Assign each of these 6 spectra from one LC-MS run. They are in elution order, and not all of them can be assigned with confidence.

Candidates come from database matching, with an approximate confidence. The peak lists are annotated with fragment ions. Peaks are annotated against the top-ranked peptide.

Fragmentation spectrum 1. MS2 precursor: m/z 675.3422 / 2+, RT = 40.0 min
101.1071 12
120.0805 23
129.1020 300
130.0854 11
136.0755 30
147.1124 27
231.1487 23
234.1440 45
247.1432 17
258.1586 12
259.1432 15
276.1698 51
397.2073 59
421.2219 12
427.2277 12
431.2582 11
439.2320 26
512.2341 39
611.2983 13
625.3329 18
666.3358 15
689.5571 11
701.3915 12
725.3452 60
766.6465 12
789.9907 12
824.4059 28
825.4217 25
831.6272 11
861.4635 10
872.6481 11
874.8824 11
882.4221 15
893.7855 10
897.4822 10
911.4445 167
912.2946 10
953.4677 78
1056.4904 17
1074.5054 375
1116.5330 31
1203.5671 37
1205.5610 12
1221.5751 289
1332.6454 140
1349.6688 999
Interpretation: unassigned

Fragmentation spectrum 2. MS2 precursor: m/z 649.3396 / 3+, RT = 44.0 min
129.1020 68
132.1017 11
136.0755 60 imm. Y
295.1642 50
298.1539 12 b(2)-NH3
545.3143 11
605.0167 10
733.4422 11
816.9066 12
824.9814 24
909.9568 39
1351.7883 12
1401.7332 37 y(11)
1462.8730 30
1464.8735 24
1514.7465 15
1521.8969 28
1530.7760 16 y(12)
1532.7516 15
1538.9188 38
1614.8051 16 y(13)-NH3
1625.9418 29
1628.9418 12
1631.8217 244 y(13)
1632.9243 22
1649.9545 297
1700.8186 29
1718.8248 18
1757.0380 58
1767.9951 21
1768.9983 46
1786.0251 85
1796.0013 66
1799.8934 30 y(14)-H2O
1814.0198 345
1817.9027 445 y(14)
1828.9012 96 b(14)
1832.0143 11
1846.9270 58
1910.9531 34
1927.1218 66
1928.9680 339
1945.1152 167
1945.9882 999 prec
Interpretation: KWTEYRVWVRAHTDV
Confidence: high, 90%
Precursor mass error: +0.6 ppm
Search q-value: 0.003
From protein: Receptor-type tyrosine-protein phosphatase F (PTPRF, A7MBJ4)
Residues whose order the peaks leave open: Y5-D14

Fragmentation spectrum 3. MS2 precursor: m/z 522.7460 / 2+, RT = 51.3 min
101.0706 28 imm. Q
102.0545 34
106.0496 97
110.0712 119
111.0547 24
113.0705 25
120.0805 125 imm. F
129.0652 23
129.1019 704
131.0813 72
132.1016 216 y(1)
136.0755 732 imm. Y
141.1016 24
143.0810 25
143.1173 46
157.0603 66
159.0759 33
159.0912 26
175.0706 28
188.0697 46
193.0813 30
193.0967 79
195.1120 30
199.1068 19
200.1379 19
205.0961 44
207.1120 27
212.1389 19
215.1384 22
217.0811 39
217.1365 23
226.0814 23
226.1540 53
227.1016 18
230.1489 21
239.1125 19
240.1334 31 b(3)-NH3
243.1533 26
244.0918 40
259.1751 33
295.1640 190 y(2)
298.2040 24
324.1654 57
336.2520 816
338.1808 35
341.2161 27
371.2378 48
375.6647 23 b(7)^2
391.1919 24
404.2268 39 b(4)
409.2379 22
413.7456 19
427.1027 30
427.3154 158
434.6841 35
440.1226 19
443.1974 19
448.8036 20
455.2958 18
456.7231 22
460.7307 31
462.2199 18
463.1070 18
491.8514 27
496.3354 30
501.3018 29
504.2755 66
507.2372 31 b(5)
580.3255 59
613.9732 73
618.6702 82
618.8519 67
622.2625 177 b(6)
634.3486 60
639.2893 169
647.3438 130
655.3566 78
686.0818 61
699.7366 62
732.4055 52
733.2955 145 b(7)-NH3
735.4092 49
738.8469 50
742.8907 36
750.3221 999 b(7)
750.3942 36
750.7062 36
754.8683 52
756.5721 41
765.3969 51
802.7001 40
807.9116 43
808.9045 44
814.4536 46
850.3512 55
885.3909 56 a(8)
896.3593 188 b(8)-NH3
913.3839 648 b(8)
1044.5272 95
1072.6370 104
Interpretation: KGAFCDQYL
Confidence: high, 90%
Precursor mass error: +2.7 ppm
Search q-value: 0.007
From protein: Nuclear factor of activated T-cells, cytoplasmic 1 (NFATC1, P98201)
Residues whose order the peaks leave open: K1-F4

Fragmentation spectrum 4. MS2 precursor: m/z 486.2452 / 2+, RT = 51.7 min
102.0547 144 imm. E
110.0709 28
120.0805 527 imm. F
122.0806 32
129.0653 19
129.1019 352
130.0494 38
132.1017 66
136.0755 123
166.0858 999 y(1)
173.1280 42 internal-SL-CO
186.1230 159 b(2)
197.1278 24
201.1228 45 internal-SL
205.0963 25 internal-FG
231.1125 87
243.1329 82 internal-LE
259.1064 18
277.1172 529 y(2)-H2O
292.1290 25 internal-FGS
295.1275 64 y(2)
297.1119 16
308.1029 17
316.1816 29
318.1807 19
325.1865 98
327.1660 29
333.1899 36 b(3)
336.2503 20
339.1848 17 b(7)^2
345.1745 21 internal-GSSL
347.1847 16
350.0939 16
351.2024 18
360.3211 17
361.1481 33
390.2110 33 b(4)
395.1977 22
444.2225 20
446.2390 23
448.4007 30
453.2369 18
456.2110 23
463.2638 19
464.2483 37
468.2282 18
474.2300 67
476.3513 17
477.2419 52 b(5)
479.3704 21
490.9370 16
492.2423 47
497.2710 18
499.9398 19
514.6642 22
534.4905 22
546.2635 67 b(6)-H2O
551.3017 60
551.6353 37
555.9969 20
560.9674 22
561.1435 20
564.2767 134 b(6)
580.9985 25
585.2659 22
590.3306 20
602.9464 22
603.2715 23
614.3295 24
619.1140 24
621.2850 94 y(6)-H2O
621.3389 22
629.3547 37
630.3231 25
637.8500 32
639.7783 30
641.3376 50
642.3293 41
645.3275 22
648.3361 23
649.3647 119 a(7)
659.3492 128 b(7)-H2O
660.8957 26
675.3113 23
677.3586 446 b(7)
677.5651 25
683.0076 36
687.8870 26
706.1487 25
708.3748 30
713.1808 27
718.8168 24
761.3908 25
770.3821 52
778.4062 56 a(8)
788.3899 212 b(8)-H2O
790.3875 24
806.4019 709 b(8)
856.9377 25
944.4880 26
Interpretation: GKFGSSLEF
Confidence: high, 95%
Precursor mass error: -0.2 ppm
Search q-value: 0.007
From protein: Caspase-6 (CASP6, Q3T0P5)
Residues whose order the peaks leave open: G1-K2

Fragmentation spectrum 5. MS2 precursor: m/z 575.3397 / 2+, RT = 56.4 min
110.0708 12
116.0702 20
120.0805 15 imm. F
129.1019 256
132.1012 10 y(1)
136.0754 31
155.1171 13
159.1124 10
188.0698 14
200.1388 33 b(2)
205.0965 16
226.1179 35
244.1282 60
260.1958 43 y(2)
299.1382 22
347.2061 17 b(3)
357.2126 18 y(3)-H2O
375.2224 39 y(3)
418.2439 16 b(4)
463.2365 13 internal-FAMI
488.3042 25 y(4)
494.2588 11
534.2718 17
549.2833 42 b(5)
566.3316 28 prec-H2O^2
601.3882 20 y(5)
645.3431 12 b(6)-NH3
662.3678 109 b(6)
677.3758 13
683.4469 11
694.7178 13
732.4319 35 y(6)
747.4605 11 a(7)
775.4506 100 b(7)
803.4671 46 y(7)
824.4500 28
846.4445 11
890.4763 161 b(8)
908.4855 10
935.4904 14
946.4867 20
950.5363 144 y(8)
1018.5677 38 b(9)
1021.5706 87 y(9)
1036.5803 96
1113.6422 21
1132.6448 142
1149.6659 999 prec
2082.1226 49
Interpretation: KAFAMIIDKL
Confidence: very high, 99%
Precursor mass error: +1.8 ppm
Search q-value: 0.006
Residues whose order the peaks leave open: none

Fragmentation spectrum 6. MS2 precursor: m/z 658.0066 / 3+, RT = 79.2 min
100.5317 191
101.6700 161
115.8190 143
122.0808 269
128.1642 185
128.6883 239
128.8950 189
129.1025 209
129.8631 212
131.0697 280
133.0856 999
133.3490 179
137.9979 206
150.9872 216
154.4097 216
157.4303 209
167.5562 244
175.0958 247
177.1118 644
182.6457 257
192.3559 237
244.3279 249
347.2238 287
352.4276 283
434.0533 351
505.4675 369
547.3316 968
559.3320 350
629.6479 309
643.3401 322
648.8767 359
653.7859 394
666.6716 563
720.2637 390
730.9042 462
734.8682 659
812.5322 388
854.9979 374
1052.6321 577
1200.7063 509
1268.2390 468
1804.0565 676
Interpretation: no reliable match

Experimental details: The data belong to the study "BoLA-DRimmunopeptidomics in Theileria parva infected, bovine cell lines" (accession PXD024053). The sample analysed here came from Bos taurus. Undigested sample; no protease applied.